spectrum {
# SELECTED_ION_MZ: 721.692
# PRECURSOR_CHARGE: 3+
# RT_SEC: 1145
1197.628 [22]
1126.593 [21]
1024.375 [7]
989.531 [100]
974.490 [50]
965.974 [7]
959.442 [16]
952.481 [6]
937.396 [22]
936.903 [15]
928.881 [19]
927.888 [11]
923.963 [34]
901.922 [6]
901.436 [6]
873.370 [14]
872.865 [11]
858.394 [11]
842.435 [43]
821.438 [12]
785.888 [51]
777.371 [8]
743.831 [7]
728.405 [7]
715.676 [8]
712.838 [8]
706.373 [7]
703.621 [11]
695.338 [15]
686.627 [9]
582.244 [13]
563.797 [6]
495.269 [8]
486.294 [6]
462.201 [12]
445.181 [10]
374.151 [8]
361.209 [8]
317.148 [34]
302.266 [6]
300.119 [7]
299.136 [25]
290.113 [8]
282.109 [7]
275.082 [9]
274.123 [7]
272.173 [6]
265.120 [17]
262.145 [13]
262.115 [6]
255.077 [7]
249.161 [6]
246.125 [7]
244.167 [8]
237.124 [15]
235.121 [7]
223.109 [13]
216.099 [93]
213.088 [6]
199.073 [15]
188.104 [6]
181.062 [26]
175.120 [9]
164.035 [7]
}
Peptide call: SQTYIC[Carbamidomethyl]NVAHPASSTK[Carbamidomethyl]VDK 0.70
Fragment matches: 188.104 -> a2, 199.073 -> b2-NH3, 216.099 -> b2, 235.121 -> int(HP), 237.124 -> int(TY-CO), 265.120 -> int(TY), 274.123 -> int(IC[Carbamidomethyl]), 275.082 -> int(C[Carbamidomethyl]N), 299.136 -> b3-H2O, 300.119 -> b3-NH3, 317.148 -> b3, 361.209 -> y3, 374.151 -> int(C[Carbamidomethyl]NV), 462.201 -> b4-H2O, 495.269 -> y9++, 563.797 -> y10++, 777.371 -> y14-NH3++, 785.888 -> y14++, 821.438 -> y7, 842.435 -> y15++, 901.922 -> b16++, 923.963 -> y16++, 965.974 -> y17-NH3++, 974.490 -> y17++, 989.531 -> y9, 1126.593 -> y10, 1197.628 -> y11

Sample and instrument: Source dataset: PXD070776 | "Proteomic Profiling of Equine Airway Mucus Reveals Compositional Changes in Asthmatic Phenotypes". Organism: Equus caballus. Sample details: material: airway mucus from bronchoalveolar lavage fluid; extract: Alcian Blue precipitated mucus pellet, FASP tryptic digest. The proteins had been digested by trypsin. MS instrument: Q Exactive HF | fragmentation: HCD.